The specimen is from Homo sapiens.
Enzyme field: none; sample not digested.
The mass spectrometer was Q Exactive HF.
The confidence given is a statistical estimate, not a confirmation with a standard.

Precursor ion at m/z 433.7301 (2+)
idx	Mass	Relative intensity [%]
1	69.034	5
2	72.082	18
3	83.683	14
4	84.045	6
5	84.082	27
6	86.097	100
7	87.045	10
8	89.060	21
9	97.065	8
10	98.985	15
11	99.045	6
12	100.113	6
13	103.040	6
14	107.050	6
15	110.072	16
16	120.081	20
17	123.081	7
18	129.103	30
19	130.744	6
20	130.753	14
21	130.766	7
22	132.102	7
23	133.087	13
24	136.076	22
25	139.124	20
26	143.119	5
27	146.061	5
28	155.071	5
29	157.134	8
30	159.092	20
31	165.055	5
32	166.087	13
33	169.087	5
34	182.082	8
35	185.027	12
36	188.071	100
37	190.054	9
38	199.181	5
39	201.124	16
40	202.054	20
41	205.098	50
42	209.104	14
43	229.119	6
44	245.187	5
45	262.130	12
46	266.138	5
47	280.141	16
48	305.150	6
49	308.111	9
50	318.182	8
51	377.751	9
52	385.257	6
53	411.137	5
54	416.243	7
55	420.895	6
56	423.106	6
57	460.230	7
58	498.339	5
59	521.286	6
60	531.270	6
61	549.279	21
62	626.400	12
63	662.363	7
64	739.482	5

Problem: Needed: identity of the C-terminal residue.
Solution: Tryptophan, symbol W.

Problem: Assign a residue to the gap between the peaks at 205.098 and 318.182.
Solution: Subtraction gives 113.084, which matches the residue mass of leucine or isoleucine (L/I) (113.084).

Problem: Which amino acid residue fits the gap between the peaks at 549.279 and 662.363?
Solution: The spacing comes out at 113.084. That corresponds to leucine or isoleucine (L/I), residue mass 113.084.

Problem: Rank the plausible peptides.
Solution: HAAPTALW
Estimated confidence: 0.98

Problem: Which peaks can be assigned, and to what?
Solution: 86.097 immonium L/I, 110.072 immonium H, 159.092 immonium W, 205.098 y1, 209.104 b2, 262.130 b3-H2O, 266.138 b6-H2O^2, 280.141 b3, 318.182 y2, 460.230 b5-H2O, 521.286 a6, 531.270 b6-H2O, 549.279 b6, 662.363 b7

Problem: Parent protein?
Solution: Genetic suppressor element 1 (GSE1, Q14687), residues 578 to 585.

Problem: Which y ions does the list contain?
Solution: y1 and y2.

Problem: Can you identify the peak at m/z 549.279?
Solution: m/z 549.279 is assigned as b6, that is, the first 6 residues (HAAPTA), charge 1+.

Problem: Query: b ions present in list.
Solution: b2, b3, b6 and b7.